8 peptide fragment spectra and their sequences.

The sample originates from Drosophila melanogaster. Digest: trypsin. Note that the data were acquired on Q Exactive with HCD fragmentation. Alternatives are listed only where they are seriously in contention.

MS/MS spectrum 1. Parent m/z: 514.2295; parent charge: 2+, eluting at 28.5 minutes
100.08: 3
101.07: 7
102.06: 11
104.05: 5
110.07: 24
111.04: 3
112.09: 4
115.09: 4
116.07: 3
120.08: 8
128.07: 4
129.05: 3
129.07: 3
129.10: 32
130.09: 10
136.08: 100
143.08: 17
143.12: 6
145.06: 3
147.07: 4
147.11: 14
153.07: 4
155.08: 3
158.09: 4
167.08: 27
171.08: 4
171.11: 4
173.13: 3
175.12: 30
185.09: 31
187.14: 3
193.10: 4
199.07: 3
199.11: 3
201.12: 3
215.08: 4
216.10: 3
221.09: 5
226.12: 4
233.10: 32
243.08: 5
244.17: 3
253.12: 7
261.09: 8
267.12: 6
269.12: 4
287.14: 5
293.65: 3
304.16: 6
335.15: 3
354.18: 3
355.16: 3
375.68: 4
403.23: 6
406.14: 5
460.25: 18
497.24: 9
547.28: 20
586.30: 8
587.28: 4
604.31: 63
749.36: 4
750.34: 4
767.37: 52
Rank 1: EMYGSGVER, 0.99
Identified fragments:
102.06 a1
104.05 imm. M
112.09 imm. R-NH3
136.08 imm. Y
145.06 GS internal
158.09 y1-NH3
175.12 y1
193.10 YG-CO internal
221.09 YG internal
233.10 a2
243.08 b2-H2O
261.09 b2
287.14 y2-NH3
293.65 y6-H2O²⁺
304.16 y2
403.23 y3
406.14 b3-H2O
460.25 y4
547.28 y5
586.30 y6-H2O
587.28 y6-NH3
604.31 y6
749.36 y7-H2O
750.34 y7-NH3
767.37 y7

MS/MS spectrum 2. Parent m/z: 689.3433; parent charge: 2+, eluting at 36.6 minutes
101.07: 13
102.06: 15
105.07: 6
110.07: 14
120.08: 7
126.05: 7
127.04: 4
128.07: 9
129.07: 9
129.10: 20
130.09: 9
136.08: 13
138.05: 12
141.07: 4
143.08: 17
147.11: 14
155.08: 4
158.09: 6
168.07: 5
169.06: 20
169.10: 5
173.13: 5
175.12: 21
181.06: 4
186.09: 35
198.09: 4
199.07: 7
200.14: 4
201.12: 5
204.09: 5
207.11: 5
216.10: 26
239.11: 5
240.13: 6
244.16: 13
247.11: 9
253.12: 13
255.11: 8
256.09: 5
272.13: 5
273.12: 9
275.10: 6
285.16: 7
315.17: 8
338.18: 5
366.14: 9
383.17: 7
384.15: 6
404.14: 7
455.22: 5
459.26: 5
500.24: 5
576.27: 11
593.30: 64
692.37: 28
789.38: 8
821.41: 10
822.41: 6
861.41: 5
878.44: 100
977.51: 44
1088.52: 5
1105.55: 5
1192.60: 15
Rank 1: GQSQVGEVPASYR, 0.99
Identified fragments:
101.07 imm. Q
102.06 imm. E
136.08 imm. Y
158.09 a2
169.06 b2-NH3
169.10 PA internal
175.12 y1
186.09 b2
198.09 QS-H2O internal
216.10 QS internal
255.11 b3-H2O
256.09 b3-NH3
273.12 b3
285.16 QVG internal
315.17 SQV internal
338.18 y2
383.17 b4-H2O
384.15 b4-NH3
500.24 b5
576.27 y5-NH3
593.30 y5
692.37 y6
821.41 y7
861.41 y8-NH3
878.44 y8
977.51 y9
1192.60 y11

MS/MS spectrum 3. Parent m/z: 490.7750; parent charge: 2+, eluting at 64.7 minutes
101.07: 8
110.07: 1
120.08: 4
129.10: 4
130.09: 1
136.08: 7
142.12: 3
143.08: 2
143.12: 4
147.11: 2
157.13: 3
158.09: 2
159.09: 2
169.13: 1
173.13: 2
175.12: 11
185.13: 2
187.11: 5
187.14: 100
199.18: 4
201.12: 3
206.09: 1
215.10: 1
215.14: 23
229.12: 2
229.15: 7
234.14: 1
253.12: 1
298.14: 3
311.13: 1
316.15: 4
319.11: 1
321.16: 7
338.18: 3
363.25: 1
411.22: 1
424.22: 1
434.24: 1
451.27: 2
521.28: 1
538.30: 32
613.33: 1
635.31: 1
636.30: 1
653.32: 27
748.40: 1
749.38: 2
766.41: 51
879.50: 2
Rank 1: TLLDSLYR, 0.99
Identified fragments:
136.08 imm. Y
158.09 y1-NH3
173.13 SL-CO internal
175.12 y1
187.14 a2
201.12 SL internal
215.14 b2
229.12 LD internal
298.14 LDS-H2O internal
316.15 LDS internal
321.16 y2-NH3
338.18 y2
434.24 y3-NH3
521.28 y4-NH3
538.30 y4
635.31 y5-H2O
636.30 y5-NH3
653.32 y5
748.40 y6-H2O
749.38 y6-NH3
766.41 y6
879.50 y7

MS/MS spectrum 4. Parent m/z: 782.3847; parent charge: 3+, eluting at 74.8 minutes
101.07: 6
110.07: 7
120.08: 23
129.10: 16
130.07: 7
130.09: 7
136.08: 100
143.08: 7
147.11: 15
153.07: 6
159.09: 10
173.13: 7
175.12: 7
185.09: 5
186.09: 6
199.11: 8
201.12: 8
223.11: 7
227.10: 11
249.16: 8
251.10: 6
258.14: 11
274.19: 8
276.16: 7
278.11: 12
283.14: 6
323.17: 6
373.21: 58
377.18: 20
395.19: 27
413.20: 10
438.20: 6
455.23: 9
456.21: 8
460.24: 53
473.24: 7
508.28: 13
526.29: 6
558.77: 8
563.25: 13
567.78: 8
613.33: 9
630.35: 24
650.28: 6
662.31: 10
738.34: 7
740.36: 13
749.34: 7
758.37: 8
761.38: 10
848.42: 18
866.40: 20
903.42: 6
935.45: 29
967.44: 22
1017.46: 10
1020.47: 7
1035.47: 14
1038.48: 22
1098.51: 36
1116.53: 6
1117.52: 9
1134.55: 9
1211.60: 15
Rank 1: QGTVSPTSYNVLYSSMGLSPEK, 0.99
Identified fragments:
101.07 a1
129.10 y1-H2O
130.09 y1-NH3
136.08 imm. Y
147.11 y1
173.13 TV-CO internal
185.09 SP internal
186.09 b2
199.11 PT internal
201.12 TV internal
223.11 SY-CO internal
227.10 PE internal
251.10 SY internal
258.14 y2-H2O
276.16 y2
278.11 YN internal
373.21 y3
377.18 YNV internal
455.23 b5-H2O
456.21 b5-NH3
460.24 y4
473.24 b5
563.25 PTSYN internal
630.35 y6
662.31 PTSYNV internal
740.36 b8-H2O
758.37 b8
761.38 y7
848.42 y8
903.42 b9-H2O
935.45 y9
1017.46 b10-H2O
1035.47 b10
1098.51 y10
1116.53 b11-H2O
1117.52 b11-NH3
1134.55 b11
1211.60 y11

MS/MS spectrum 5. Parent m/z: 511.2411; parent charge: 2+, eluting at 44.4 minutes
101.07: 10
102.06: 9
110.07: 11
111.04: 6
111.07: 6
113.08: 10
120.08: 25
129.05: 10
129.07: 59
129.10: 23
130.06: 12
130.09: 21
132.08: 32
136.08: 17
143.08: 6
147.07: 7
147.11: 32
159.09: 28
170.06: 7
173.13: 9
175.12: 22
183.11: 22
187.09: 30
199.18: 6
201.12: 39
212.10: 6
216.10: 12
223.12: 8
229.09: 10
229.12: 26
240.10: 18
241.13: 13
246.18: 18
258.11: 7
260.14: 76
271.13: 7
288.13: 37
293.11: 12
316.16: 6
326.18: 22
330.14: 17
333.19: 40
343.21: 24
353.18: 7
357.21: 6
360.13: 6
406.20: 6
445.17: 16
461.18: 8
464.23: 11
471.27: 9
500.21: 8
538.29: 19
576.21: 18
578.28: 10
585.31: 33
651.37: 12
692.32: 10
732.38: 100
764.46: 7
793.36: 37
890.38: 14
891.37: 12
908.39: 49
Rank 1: IDTNNMWK, 0.99
Identified fragments:
129.10 y1-H2O
130.09 y1-NH3
147.11 y1
159.09 imm. W
201.12 a2
229.12 b2
316.16 y2-NH3
330.14 TNN internal
333.19 y2
360.13 NNM internal
445.17 DTNN internal
461.18 TNNM internal
464.23 y3
578.28 y4
692.32 y5
793.36 y6
890.38 y7-H2O
891.37 y7-NH3
908.39 y7

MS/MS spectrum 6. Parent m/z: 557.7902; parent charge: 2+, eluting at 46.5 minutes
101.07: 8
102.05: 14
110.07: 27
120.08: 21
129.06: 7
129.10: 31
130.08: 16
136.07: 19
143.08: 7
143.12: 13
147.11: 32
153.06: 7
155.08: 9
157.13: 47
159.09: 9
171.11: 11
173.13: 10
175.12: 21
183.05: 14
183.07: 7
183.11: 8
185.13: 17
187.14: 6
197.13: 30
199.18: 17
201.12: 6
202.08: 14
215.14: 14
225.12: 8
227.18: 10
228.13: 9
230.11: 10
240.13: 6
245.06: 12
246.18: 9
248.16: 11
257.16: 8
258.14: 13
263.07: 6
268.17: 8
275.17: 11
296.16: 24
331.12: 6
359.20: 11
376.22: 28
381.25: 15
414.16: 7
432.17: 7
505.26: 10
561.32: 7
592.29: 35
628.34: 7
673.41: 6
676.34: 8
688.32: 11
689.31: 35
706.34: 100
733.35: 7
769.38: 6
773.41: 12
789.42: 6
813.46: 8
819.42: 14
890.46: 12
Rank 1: [Gln->pyro-Glu]-QIAINSETQK, 0.99
Identified fragments:
130.08 y1-NH3
197.13 a2
202.08 NS internal
225.12 b2
228.13 IN internal
230.11 TQ internal
258.14 y2-NH3
268.17 a3
275.17 y2
296.16 b3
331.12 NSE internal
376.22 y3
432.17 NSET internal
505.26 y4
592.29 y5
688.32 y6-H2O
689.31 y6-NH3
706.34 y6
819.42 y7
890.46 y8

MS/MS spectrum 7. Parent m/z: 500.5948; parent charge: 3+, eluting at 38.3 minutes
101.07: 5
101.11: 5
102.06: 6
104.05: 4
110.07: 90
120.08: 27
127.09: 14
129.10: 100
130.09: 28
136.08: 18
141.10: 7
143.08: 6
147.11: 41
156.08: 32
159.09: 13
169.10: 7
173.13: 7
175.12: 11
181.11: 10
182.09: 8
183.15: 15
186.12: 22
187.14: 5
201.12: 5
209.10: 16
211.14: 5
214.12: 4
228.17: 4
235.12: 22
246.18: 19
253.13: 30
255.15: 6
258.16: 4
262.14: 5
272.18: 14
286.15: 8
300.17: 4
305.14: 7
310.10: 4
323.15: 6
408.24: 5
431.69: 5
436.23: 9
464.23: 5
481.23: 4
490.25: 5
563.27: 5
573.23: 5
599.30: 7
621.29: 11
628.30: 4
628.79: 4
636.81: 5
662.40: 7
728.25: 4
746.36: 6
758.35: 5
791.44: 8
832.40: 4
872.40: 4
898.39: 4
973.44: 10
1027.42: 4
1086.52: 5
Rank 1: KVWLTNHMDEVK, 0.99
Identified fragments:
101.11 a1
102.06 imm. E
104.05 imm. M
110.07 imm. H
129.10 y1-H2O
130.09 y1-NH3
147.11 y1
159.09 imm. W
211.14 b2-NH3
228.17 b2
246.18 y2
490.25 y4
563.27 b9²⁺
621.29 y5
628.30 y10-NH3²⁺
636.81 y10²⁺
758.35 y6
872.40 y7
973.44 y8
1086.52 y9

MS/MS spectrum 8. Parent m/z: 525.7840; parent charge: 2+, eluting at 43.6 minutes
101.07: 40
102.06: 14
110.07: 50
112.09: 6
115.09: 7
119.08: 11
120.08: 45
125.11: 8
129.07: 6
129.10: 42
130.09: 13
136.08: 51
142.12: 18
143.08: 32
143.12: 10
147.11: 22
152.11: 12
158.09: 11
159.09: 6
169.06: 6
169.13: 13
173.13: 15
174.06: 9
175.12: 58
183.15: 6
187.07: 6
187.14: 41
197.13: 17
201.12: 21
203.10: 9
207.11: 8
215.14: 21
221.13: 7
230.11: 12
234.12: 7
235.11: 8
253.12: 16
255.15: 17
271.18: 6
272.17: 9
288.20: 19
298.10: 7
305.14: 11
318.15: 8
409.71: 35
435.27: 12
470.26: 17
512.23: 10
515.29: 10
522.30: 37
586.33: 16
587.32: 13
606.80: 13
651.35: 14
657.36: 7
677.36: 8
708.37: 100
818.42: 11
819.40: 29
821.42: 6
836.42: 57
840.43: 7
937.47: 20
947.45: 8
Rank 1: LTQGESFLR, 0.99
Identified fragments:
101.07 imm. Q
102.06 imm. E
112.09 imm. R-NH3
120.08 imm. F
158.09 y1-NH3
169.06 GE-H2O internal
175.12 y1
187.07 GE internal
187.14 a2
197.13 b2-H2O
207.11 SF-CO internal
215.14 b2
230.11 TQ internal
235.11 SF internal
271.18 y2-NH3
288.20 y2
409.71 y7-H2O²⁺
435.27 y3
512.23 b5-NH3
522.30 y4
651.35 y5
708.37 y6
818.42 y7-H2O
819.40 y7-NH3
836.42 y7
937.47 y8